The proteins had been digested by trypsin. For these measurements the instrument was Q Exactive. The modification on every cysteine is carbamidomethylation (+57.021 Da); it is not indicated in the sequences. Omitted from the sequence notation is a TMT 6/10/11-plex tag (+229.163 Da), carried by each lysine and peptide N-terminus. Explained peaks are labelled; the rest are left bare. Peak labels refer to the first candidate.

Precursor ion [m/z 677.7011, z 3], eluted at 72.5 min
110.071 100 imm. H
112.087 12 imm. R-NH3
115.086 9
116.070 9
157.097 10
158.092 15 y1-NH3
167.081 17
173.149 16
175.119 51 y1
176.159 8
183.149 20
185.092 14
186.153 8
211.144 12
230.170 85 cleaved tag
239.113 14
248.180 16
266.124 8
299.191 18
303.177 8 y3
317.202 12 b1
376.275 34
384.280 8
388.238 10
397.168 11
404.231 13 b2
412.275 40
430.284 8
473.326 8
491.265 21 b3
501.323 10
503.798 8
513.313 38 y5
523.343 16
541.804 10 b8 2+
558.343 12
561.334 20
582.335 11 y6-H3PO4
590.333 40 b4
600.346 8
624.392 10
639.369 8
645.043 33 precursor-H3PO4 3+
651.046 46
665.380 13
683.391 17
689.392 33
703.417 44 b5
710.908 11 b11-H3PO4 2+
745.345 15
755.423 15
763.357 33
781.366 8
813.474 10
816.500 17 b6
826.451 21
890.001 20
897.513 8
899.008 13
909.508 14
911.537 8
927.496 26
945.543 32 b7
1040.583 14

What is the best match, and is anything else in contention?
1. SSSVLLEHLRS[Phospho]PLGAR | 99%

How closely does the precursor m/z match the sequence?
Referenced to the computed m/z of 677.7032, the error is -3.1 ppm.

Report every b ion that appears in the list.
b1, b2, b3, b4, b5, b6, b7 and b8.